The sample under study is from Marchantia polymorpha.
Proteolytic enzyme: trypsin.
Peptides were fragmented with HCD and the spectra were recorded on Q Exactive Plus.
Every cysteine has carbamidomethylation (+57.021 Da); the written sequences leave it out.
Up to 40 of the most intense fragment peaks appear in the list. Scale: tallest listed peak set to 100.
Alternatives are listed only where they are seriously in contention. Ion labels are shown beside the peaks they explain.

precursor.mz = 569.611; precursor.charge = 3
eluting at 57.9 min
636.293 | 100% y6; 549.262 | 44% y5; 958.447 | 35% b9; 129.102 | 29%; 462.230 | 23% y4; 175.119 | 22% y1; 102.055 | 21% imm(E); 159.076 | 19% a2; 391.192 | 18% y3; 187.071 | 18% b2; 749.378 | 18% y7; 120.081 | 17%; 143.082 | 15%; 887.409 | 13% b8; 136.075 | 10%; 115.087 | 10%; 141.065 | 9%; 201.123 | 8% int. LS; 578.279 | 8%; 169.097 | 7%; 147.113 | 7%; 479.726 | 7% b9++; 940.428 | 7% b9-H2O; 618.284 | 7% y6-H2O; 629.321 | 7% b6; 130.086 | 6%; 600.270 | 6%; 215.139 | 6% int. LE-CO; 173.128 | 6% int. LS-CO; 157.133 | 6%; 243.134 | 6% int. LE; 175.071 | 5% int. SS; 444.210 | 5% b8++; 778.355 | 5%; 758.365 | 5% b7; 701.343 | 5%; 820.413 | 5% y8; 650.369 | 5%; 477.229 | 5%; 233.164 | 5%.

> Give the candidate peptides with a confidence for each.
GENSKLEEALSSASER
ID confidence: 99%

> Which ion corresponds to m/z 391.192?
m/z 391.192: y3, the last 3 residues (SER), charge 1+.

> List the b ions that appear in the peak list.
b2, b6, b7, b8 and b9.

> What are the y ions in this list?
y1, y3, y4, y5, y6, y7 and y8.

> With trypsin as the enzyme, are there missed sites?
1 skipped, after K5.